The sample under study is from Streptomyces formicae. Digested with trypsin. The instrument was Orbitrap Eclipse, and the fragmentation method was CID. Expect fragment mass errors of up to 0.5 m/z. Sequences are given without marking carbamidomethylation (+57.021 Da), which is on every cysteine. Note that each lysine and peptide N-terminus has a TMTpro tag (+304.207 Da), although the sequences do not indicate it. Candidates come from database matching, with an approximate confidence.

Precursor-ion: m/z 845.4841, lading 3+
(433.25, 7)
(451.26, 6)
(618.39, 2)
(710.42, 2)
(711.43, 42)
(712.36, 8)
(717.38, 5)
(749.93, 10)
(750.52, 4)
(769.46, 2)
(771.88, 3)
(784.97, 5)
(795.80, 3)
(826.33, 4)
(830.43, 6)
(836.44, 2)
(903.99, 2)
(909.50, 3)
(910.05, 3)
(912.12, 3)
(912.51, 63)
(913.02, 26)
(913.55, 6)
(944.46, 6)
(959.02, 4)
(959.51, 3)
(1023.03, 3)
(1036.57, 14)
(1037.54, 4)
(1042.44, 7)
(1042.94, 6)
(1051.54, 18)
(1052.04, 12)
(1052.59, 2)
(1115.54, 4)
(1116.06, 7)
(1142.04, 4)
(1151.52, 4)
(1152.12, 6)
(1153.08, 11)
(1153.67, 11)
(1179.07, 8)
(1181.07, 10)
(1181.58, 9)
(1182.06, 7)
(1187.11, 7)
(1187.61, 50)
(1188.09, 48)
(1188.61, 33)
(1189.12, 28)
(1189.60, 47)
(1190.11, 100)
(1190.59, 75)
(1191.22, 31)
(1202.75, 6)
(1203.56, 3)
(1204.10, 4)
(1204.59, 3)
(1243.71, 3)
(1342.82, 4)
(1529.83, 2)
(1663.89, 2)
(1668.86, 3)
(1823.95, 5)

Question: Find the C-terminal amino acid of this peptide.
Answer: Lysine [K].

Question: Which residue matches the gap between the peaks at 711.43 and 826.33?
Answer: A residue mass of 115.03, that of aspartate (D), matches the observed gap of 114.90.

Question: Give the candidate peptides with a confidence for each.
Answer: QGQVINWIVRPIDMEK
Certainty: confident, 99%

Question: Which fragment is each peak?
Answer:
912.51: b(13)++
711.43: y(3)
1051.54: y(15)++
1036.57: y(6)
749.93: b(10)++
712.36: y(3) iso1
433.25: b(1)
944.46: b(6)
830.43: b(5)
451.26: y(1)
1823.95: b(13)
717.38: b(4)
826.33: y(4)
959.02: y(13)++
1037.54: y(6) iso1
1342.82: b(9)
1023.03: y(14)++
909.50: y(12)++
1243.71: b(8)
618.39: b(3)

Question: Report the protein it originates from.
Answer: Uncharacterized protein (KY5_6403c, A0A291QI82), residues 66 to 81.

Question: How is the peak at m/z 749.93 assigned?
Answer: The peak at m/z 749.93 comes from b(10)++, that is, the first 10 residues (QGQVINWIVR), charge 2+.

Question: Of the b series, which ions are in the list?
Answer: b1, b3, b4, b5, b6, b8, b9, b10 and b13.